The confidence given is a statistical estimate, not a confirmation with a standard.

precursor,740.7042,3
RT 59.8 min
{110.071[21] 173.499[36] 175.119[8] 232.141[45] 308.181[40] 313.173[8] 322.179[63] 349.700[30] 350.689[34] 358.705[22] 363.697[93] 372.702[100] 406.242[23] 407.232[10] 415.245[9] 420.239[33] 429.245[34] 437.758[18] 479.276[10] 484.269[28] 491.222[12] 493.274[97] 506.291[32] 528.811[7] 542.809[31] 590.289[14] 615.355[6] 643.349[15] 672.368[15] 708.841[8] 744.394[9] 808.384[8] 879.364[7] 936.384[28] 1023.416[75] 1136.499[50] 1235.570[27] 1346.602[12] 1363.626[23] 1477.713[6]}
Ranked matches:
1. (+304.21)-GGSHTIQVISGC(+57.02)EVGSDGR - confident, 99%
PTMs: a TMTpro tag on the N-terminus and carbamidomethylation on C12; Calculated mass: 2219.0925 Da; Precursor mass error: -0.8 ppm; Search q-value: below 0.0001; Precursor neutral mass: 2219.091 Da
Peak assignments: 372.702: b5++, 493.274: b7++, 363.697: b5-H2O++, 1023.416: y10, 322.179: b4++, 1136.499: y11, 232.141: y2, 429.245: b6++, 420.239: b6-H2O++, 506.291: b3, 542.809: b8++, 936.384: y9, 484.269: b7-H2O++, 1235.570: y12, 1363.626: y13, 110.071: immonium H, 643.349: b4, 590.289: y6, 491.222: y5, 1346.602: y13-NH3, 744.394: b5, 313.173: b4-H2O++, 175.119: y1, 879.364: y8, 615.355: a4

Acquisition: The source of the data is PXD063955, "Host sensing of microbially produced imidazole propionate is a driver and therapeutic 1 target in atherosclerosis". This sample is of Mus musculus origin. Cells lysed in 2% SDS/TCEP buffer with protease and phosphatase inhibitors, boiled, clarified; protein digested and analysed by LC-MS/MS on an Orbitrap Fusion, likely isobaric-labelled multiplexes with peptide fractions. Digestion enzyme: trypsin. The instrument in this experiment was Orbitrap Fusion; ions were fragmented by HCD.